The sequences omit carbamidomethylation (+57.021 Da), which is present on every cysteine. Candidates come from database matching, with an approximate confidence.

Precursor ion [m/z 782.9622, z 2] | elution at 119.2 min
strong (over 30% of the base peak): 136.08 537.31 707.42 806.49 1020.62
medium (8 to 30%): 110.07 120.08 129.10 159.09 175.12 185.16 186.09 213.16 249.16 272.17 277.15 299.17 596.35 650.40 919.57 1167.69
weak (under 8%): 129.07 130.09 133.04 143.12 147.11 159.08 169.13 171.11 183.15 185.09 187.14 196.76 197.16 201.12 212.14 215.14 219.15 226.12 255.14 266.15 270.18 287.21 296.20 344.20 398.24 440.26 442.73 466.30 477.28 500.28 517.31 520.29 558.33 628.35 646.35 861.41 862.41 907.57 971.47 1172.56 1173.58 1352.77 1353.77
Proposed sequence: VLGQFTLVGIPPAPR - 99%
PTMs: none
Calculated monoisotopic mass: 1563.9137 Da
Precursor mass error: -2.5 ppm
Intensity explained: 67%
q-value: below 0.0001
Protein match: Stress-70 protein, mitochondrial (hspa9, A0A8C4HGC6)
Taxon: Dicentrarchus labrax
Stretches of unproven order: V1-L2, P12-A13
Peak annotations: {"537.31": "y5", "707.42": "y7", "806.49": "y8", "1020.62": "y10", "120.08": "F immonium", "272.17": "y2", "185.16": "a2", "1167.69": "y11", "213.16": "b2", "919.57": "y9", "186.09": "int GQ", "299.17": "int LGQ", "650.40": "y6", "175.12": "y1", "1353.77": "y13 iso1", "1352.77": "y13", "520.29": "y5-NH3", "266.15": "int PPA", "270.18": "b3", "255.14": "y2-NH3", "215.14": "int TL", "440.26": "y4", "187.14": "int TL-CO", "171.11": "int LG", "628.35": "b6-H2O", "398.24": "b4", "143.12": "int LG-CO", "646.35": "b6"}

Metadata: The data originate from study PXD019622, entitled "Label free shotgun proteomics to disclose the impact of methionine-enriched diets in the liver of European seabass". Organism: Dicentrarchus labrax. Protein digestion was performed with trypsin. The spectra were recorded on Q Exactive.